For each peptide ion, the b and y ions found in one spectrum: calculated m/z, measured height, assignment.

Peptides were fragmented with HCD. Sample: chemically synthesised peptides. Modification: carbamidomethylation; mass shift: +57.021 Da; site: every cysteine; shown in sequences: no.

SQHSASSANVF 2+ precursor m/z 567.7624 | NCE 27
166.086  25 = y1;
216.098  4 = b2;
265.155  12 = y2;
353.157  4 = b3;
378.667  5 = b8^2+;
435.689  43 = b9^2+;
440.189  3 = b4;
485.223  26 = b10^2+;
511.226  5 = b5;
598.258  9 = b6;
685.290  5 = b7;
756.327  18 = b8;
870.370  100 = b9;
969.438  17 = b10

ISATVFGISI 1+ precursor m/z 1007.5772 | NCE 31
201.123  90 = b2;
219.134  60 = y2;
272.160  27 = b3;
373.208  100 = b4;
472.277  73 = b5;
536.308  67 = y5;
676.366  70 = b7;
789.451  23 = b8

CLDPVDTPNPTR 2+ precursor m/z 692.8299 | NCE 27
175.119  2 = y1;
274.122  34 = b2;
373.219  6 = y3;
389.149  66 = b3;
486.202  3 = b4;
487.262  2 = y4;
498.759  23 = y9^2+;
556.273  10 = y10^2+;
584.315  22 = y5;
685.363  22 = y6;
700.297  3 = b6;
800.390  26 = y7;
899.458  7 = y8;
996.511  100 = y9;
1111.538  46 = y10;
1224.622  1 = y11

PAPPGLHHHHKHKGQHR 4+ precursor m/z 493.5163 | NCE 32
169.097  24 = b2;
175.119  9 = y1;
313.180  5 = y5^2+;
381.710  9 = y6^2+;
388.880  3 = y9^3+;
404.217  2 = b8^2+;
434.566  9 = y10^3+;
440.236  2 = y3;
445.757  7 = y7^2+;
472.746  4 = b9^2+;
480.252  3 = y11^3+;
497.258  16 = y4;
514.286  13 = y8^2+;
536.954  4 = y13^3+;
541.276  3 = b10^2+;
569.305  55 = y14^3+;
582.816  14 = y9^2+;
601.656  100 = y15^3+;
605.323  2 = b11^2+;
625.353  15 = y5;
651.345  11 = y10^2+;
670.367  3 = b7;
762.412  10 = y6;
776.417  5 = y12^2+;
804.928  2 = y13^2+;
853.454  15 = y14^2+;
890.507  2 = y7

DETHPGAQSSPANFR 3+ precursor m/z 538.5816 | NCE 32
175.119  9 = y1;
245.077  11 = b2;
302.664  36 = y5^2+;
322.187  2 = y2;
346.180  4 = y6^2+;
354.651  2 = b7^2+;
418.680  3 = b8^2+;
436.230  11 = y3;
483.183  10 = b4;
507.267  19 = y4;
566.281  4 = y11^2+;
604.320  100 = y5;
637.258  3 = b6;
685.334  2 = y13^2+;
691.352  13 = y6;
708.295  16 = b7;
778.384  18 = y7;
836.353  11 = b8;
923.385  5 = b9;
1010.417  3 = b10;
1131.554  2 = y11

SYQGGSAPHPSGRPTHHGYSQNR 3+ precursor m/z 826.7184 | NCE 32
175.119  7 = y1;
251.103  12 = b2;
379.161  4 = b3;
431.202  6 = y7^2+;
499.731  2 = y8^2+;
598.781  3 = y10^2+;
705.343  6 = y12^2+;
724.337  10 = y6;
748.859  4 = y13^2+;
797.385  99 = y14^2+;
861.396  6 = y7;
865.915  11 = y15^2+;
885.385  10 = b9;
906.420  13 = b18^2+;
914.441  100 = y16^2+;
949.959  22 = y17^2+;
993.476  15 = y18^2+;
998.455  2 = y8;
1021.986  16 = y19^2+;
1050.497  79 = y20^2+;
1114.526  25 = y21^2+;
1196.556  7 = y10

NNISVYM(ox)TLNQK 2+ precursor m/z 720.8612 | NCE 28
147.113  10 = y1;
229.093  100 = b2;
275.171  5 = y2;
342.177  38 = b3;
389.214  22 = y3;
429.209  5 = b4;
502.298  5 = y4;
603.346  13 = y5;
606.818  2 = y10^2+;
691.341  2 = b6;
750.381  14 = y6;
913.445  45 = y7;
1012.513  19 = y8;
1052.508  3 = b9;
1099.545  67 = y9;
1212.629  13 = y10

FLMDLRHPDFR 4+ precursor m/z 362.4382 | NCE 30
175.119  8 = y1;
261.160  5 = b2;
267.637  37 = y4^2+;
305.162  4 = b7^3+;
314.175  12 = y7^3+;
322.187  100 = y2;
336.167  2 = y5^2+;
396.198  5 = y9^3+;
414.217  2 = y6^2+;
433.892  3 = y10^3+;
437.214  25 = y3;
470.759  27 = y7^2+;
528.273  22 = y8^2+;
534.267  13 = y4;
593.793  16 = y9^2+;
671.326  4 = y5

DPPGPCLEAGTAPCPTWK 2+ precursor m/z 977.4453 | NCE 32
147.113  9 = y1;
213.087  42 = b2;
310.140  19 = b3;
333.192  30 = y2;
367.161  17 = b4;
434.240  13 = y3;
464.214  2 = b5;
531.293  75 = y4;
691.323  11 = y5;
737.329  13 = b7;
788.376  100 = y6;
794.368  16 = y14^2+;
859.413  29 = y7;
866.371  12 = b8;
871.405  50 = y16^2+;
919.932  48 = y17^2+;
937.408  14 = b9;
960.461  13 = y8;
994.430  2 = b10;
1017.482  39 = y9;
1088.519  42 = y10;
1095.478  3 = b11;
1166.515  9 = b12;
1217.562  29 = y11;
1330.646  14 = y12;
1490.677  5 = y13;
1587.729  14 = y14;
1644.751  18 = y15;
1741.804  24 = y16